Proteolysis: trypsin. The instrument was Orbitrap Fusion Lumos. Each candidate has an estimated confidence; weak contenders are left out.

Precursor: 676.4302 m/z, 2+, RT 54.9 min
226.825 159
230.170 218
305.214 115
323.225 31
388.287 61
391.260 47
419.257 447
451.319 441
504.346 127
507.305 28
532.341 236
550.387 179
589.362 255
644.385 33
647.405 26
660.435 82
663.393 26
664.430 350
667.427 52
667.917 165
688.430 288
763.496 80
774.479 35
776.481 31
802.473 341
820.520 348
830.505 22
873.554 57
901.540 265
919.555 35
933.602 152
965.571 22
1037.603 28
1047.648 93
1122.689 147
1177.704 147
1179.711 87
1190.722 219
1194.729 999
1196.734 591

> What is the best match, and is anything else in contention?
{"[+304.2071]-NIGVNVK[+304.2071]": "99%"}

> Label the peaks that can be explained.
b1 at 419.26, y1 at 451.32, y3 at 664.43, y5 at 820.52, b5 at 802.47, b4 at 688.43, b6 at 901.54, b3 at 589.36, b2 at 532.34, y2 at 550.39, prec-NH3++ at 667.92, y6 at 933.60, a2 at 504.35, intact tag at 305.21, a4 at 660.44, y4 at 763.50, prec-H2O++ at 667.43, a1 at 391.26, a5 at 774.48, y3-NH3 at 647.41

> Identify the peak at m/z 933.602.
Identity of m/z 933.602: y6 - the last 6 residues (IGVNVK), charge 1+.

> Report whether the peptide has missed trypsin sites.
None.

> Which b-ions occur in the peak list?
b1, b2, b3, b4, b5 and b6.